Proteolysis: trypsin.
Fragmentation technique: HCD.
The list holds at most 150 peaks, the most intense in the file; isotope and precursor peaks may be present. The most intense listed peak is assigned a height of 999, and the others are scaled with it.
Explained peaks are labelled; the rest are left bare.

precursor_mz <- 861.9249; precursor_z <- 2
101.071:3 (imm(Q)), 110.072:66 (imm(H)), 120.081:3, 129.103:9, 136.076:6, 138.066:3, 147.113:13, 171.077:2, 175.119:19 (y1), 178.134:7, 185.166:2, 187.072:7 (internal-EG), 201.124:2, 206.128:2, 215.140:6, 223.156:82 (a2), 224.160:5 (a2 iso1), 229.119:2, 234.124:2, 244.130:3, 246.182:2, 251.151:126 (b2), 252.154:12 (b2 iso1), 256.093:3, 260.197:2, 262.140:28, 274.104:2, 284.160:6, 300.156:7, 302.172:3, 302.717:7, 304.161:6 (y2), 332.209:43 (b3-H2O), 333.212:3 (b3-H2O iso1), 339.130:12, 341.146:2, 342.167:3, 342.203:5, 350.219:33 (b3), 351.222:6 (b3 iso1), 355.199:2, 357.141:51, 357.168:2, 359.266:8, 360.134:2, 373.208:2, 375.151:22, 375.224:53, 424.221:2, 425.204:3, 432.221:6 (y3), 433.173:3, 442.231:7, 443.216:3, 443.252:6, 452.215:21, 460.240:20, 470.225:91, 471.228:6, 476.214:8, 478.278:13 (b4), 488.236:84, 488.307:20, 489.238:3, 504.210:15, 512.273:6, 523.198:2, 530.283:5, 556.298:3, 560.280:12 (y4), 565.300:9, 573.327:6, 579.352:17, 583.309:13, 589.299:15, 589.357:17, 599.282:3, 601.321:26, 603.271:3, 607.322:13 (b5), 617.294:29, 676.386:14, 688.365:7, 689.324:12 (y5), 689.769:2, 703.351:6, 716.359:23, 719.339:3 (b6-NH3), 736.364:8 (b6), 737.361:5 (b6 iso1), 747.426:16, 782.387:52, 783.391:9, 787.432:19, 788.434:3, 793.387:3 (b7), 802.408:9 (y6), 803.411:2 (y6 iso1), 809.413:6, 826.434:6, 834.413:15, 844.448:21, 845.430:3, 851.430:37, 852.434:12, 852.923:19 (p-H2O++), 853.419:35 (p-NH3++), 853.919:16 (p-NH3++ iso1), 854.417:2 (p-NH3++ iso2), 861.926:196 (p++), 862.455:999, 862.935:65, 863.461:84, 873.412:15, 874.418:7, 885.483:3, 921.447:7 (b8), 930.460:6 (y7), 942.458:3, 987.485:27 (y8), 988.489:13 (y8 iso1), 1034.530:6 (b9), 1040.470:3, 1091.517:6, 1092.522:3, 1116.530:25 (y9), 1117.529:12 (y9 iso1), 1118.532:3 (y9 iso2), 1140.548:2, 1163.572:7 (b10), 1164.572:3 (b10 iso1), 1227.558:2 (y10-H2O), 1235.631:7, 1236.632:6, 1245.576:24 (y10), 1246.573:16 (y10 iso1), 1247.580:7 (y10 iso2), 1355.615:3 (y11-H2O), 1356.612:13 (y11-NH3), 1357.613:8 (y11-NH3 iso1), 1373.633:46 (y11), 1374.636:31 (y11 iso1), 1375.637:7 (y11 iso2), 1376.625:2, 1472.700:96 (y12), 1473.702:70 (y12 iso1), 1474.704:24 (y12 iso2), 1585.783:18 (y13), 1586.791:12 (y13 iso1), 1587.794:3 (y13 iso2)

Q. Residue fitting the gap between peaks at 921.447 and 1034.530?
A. It works out to 113.083, which fits leucine or isoleucine (L/I) (residue mass 113.084).

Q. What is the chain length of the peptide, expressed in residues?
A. Residues: 14.

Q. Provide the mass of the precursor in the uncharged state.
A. It comes to 1721.835 Da, via (m/z − 1.00728) × 2.

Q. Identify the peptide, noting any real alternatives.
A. HLVQQ(deam)EGQLEQQER - 99%